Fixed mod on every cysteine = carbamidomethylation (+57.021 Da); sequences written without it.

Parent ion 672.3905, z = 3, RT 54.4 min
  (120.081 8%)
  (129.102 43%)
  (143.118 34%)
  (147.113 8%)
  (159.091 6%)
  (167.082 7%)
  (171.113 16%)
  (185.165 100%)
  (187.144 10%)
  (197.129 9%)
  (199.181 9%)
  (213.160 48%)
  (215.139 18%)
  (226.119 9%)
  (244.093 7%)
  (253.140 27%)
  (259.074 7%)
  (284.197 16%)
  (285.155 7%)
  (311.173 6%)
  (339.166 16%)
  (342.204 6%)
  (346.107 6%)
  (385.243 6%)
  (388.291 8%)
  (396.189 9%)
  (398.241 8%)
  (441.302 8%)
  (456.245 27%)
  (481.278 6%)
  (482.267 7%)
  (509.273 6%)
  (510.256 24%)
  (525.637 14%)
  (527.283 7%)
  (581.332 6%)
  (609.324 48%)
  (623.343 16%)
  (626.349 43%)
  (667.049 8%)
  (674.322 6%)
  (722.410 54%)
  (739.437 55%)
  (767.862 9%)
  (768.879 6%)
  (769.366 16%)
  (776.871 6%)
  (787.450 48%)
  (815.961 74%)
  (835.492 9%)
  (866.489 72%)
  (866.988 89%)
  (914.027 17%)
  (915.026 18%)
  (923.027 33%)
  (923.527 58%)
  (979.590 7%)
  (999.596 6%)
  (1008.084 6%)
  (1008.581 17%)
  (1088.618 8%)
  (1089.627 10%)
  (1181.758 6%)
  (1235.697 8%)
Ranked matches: {"GILTGPQLFSLNKEELKK": "90%"}
PTMs: none | Calculated monoisotopic mass: 2014.1463 Da | Error: +1.7 ppm | Backbone bonds with an ion: 8 of 17 | Residues the ladder does not order: G1-I2, P6-L8, S10-E15, L16-K17
Fragment ions:
F immonium 120.08
y1-18 129.10
a2 143.12
y1 147.11
b2 171.11
b3 284.20
b4 385.24
y3 388.29
y13(2+) 787.45
y14(2+) 815.96
y15(2+) 866.49
y15(2+) M+1 866.99
y16-18(2+) 914.03
y16(2+) 923.03
y16(2+) M+1 923.53
precursor(2+) 1008.08
y9 1088.62
y9 M+1 1089.63
y10 1235.70

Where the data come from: Sample species: Homo sapiens. Fragmentation by HCD.